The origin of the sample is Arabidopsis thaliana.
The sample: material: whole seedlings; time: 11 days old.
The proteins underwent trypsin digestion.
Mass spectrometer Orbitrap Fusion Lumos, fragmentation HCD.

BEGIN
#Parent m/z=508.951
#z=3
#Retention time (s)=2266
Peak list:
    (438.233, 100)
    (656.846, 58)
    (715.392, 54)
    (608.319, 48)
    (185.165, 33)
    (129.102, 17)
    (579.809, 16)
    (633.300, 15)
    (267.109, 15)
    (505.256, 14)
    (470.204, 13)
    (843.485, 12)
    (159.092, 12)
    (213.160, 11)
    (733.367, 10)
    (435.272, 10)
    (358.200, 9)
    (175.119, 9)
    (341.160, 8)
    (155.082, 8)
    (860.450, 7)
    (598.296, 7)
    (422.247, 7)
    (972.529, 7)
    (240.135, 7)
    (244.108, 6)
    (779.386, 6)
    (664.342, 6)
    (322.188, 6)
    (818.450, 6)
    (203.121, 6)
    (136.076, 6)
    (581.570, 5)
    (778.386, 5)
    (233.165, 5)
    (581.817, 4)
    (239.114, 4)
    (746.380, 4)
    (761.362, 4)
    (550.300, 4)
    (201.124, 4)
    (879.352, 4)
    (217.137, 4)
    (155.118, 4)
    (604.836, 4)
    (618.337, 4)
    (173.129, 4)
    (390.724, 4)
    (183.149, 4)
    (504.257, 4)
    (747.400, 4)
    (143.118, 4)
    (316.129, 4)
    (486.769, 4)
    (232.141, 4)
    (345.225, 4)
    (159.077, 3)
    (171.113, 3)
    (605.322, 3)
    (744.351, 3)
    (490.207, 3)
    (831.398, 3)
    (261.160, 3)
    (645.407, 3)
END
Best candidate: LVPGWEKPIC(cam)IGR (secure, 99%)
Calculated monoisotopic mass: 1523.8283 Da | Matched intensity: 69% | Bonds covered: 11 of 12 | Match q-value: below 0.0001 | Neutral mass: 1523.831 Da | Stretches of unproven order: L1-V2
Assignments: {"internal IG-CO": 143.118, "internal PG": 155.082, "imm W": 159.092, "internal IG": 171.113, "y1": 175.119, "a2": 185.165, "b2": 213.160, "y2": 232.141, "internal GW": 244.108, "internal WE": 316.129, "internal PGW": 341.160, "y3": 345.225, "y6++": 358.200, "y7++": 422.247, "y11+++": 438.233, "internal PGWE": 470.204, "y8++": 486.769, "y4": 505.256, "y9++": 579.809, "internal PGWEK": 598.296, "y10++": 608.319, "y5": 618.337, "y11++": 656.846, "b6-H2O": 664.342, "y6": 715.392, "y7": 843.485, "y8": 972.529}